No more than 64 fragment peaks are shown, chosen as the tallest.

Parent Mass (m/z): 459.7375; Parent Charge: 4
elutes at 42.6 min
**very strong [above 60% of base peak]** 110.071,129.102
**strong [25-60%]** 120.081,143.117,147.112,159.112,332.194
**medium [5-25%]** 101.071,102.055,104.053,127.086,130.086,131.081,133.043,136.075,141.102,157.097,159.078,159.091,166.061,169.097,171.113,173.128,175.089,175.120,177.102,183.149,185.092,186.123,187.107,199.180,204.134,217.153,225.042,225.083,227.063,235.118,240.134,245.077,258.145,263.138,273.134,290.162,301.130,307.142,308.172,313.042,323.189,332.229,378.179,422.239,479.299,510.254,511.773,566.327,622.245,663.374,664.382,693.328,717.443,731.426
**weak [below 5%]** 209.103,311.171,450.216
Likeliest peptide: GIHPIK[+57.0215]VAHGFDEAC[+57.0215]K - 30% / GIHPIKVAH[+57.0215]GFDEAC[+57.0215]K - 5% / anything else - 65%
Positional isomers that this scan does not fully resolve.
Observed mass: 1834.921 Da
Fragment annotation under the best match: imm(E) = 102.055, imm(H) = 110.071, imm(F) = 120.081, y1-H2O = 129.102, y1-NH3 = 130.086, imm(C(cam)) = 133.043, a2 = 143.117, y1 = 147.112, b2 = 171.113, b3-H2O = 290.162, y2 = 307.142, b3 = 308.172, y3 = 378.179, y13+++ = 510.254, y5 = 622.245

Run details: This sample is of Saccharomycopsis capsularis origin. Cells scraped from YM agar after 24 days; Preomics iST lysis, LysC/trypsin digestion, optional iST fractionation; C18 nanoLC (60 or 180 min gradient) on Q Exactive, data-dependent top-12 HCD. Protease used: trypsin. Fragmentation was carried out by HCD, with Q Exactive as the instrument.